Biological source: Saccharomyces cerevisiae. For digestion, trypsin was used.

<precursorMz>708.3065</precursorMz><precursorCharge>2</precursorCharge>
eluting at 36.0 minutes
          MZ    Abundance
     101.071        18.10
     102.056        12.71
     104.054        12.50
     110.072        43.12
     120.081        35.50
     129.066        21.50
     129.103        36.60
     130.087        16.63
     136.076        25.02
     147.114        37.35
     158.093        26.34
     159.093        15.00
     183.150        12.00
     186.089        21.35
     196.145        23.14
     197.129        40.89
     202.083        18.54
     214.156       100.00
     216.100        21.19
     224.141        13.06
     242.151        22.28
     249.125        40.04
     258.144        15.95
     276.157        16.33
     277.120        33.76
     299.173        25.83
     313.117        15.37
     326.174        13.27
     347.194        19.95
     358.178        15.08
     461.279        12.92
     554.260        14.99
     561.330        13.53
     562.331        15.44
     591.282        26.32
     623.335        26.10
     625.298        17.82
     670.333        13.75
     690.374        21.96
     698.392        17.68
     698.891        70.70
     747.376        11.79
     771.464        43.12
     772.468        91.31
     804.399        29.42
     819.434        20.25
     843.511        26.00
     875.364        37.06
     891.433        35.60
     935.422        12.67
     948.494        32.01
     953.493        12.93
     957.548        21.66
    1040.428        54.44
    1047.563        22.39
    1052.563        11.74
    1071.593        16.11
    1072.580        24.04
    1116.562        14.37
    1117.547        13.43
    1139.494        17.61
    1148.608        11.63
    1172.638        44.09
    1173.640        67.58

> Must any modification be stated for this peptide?
Yes; methylthio (MMTS) blocking on C4.

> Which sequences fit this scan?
{"EFVC(+45.99)SGGVSSNQR": 0.99}

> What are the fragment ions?
101.07 = imm Q, 102.06 = a1, 120.08 = imm F, 158.09 = y1-NH3, 202.08 = int. SGG, 249.13 = a2, 277.12 = b2, 358.18 = b3-H2O, 591.28 = y5, 747.38 = y7, 804.40 = y8, 891.43 = y9, 1040.43 = y10, 1139.49 = y11

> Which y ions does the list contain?
y5, y7, y8, y9, y10 and y11.

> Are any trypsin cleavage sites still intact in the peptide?
No missed cleavages.

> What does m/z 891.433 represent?
m/z 891.433: y9, the last 9 residues (SGGVSSNQR), charge 1+.

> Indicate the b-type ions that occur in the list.
b2.